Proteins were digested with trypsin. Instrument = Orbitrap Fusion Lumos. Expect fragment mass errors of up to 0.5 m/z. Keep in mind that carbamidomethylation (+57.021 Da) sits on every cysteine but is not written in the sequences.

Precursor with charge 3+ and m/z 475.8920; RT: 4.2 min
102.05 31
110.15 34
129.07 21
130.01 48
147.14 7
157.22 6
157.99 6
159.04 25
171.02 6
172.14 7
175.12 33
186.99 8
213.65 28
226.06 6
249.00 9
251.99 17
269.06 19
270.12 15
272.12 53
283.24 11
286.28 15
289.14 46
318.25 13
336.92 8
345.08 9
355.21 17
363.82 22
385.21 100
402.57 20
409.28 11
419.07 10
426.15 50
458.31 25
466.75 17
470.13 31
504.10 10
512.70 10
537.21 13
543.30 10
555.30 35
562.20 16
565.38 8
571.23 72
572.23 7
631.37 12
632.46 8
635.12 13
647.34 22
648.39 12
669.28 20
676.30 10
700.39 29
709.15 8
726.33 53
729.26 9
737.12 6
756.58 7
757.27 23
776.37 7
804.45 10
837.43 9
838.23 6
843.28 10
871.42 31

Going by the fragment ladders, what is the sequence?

Precursor record: m/z 475.8920 | charge 3+ | neutral mass 1424.654 Da.

The y ions, taken from the C-terminus, build up from water plus a proton (19.018):
y1 175.12: +156.10 = R
y2 289.14: +114.02 = N
y3 426.15: +137.01 = H
y4 555.30: +129.15 = E
y5 669.28: +113.98 = N
y6 726.33: +57.05 = G
Taking the last y ion from MH+ leaves 699.33 = residues left unassigned

Take a proton (1.007) as the start and read the b series from the N-terminus:
b(n) 385.21: +384.20 = residues left unassigned
b(n) 571.23: +186.02 = W
b(n) 700.39: +129.16 = E
b(n) 757.27: +56.88 = G
b(n) 871.42: +114.15 = N

Reading, N- to C-terminus: {384.20}WEGNEHNR (unresolved stretches are given as masses).

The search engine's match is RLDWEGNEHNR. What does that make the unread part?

384.20 Da is RLD, whose residues add up to 384.212.
Total: 1424.655 Da calculated, 1424.654 Da from the precursor.

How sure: 0.99
Peaks accounted for: 385.21 (b3), 571.23 (b4), 272.12 (y2-NH3), 726.33 (y6), 426.15 (y3), 289.14 (y2), 555.30 (y4), 110.15 (immonium H), 175.12 (y1), 871.42 (b7), 470.13 (precursor-H2O(3+)), 700.39 (b5), 213.65 (y3(2+)), 159.04 (immonium W), 757.27 (b6), 363.82 (y6(2+)), 129.07 (a1), 669.28 (y5), 286.28 (b4(2+)), 537.21 (y4-H2O), 543.30 (a4), 572.23 (b4 13C), 157.22 (y1-H2O)